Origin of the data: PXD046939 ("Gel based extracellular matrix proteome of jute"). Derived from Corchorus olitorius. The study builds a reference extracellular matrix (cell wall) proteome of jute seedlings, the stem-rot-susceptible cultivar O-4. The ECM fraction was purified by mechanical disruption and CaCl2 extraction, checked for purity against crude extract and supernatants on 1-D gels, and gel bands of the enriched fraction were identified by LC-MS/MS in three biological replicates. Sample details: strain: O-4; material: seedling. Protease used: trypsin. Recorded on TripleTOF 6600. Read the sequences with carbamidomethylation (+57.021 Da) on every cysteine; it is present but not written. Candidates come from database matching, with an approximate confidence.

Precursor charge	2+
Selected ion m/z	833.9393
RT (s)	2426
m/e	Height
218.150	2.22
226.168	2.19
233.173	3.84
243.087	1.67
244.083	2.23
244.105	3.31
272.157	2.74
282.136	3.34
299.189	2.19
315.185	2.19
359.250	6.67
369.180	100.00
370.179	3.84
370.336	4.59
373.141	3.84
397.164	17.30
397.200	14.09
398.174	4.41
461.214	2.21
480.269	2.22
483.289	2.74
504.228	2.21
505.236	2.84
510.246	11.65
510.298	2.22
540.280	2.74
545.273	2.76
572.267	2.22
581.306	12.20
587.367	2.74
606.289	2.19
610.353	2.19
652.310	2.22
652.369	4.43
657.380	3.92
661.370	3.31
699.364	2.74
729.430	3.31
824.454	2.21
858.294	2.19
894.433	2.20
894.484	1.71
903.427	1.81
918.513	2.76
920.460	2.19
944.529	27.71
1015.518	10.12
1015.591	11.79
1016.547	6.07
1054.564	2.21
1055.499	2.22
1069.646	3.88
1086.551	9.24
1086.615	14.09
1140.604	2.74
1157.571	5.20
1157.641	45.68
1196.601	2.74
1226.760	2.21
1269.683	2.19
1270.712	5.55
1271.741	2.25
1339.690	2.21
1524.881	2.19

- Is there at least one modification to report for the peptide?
  Yes, the peptide bears cyclisation to pyroglutamate on the N-terminus.

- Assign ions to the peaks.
  359.25  y3
587.37  y5
729.43  y7
944.53  y9
1015.52  y10
1086.62  y11
1157.64  y12
1270.71  y13
397.16  b4
510.25  b5
581.31  b6
652.31  b7
1140.60  y12-NH3
920.46  b10-H2O
369.18  a4
370.18  a4 isotope
398.17  b4 isotope

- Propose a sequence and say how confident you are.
  [Gln->pyro-Glu]-QADVIAAANTAAEVALR
How sure: firm, 99%

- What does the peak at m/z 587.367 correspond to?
  That's y5 at m/z 587.367, in other words the last 5 residues (EVALR), charge 1+.